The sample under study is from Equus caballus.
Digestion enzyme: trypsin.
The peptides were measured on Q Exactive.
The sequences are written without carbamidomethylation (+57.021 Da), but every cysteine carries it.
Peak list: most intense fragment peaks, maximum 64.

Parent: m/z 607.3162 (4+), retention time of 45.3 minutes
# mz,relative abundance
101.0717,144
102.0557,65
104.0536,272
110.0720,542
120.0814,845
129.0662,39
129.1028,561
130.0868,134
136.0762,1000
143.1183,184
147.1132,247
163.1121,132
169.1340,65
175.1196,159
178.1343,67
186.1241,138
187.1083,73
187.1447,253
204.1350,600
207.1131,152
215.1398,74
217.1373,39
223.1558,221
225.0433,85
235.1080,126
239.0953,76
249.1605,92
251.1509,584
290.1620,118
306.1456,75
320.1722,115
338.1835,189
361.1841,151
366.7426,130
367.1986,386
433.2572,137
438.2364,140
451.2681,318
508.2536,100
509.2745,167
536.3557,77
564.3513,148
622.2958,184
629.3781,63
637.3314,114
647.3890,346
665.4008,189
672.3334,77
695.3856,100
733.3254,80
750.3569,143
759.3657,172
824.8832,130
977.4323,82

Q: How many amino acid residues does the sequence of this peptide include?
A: Residues: 21.

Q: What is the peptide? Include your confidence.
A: HLSLLTIMSNRLCSQYAAYGK - 99%

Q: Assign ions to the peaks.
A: Imm-Y (136.0762), y2 (204.1350), b2 (251.1509), y1-H2O (129.1028), Imm-H (110.0720), y3 (367.1986), b6-H2O (647.3890), b4 (451.2681), Imm-M (104.0536), int LT-CO (187.1447), y1 (147.1132), a2 (223.1558), b6 (665.4008), b3 (338.1835), y13++ (759.3657), y5 (509.2745), int YA-CO (207.1131), b5 (564.3513), Imm-Q (101.0717), y13-H2O++ (750.3569), y4 (438.2364), y2-H2O (186.1241), b4-H2O (433.2572), y1-NH3 (130.0868), y14++ (824.8832), int YA (235.1080), b3-H2O (320.1722), a5 (536.3557), y6 (672.3334), int YAA (306.1456), int LT (215.1398), y2-NH3 (187.1083)

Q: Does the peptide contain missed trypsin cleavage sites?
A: Yes, 1: after R11.

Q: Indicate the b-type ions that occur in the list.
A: b2, b3, b4, b5 and b6.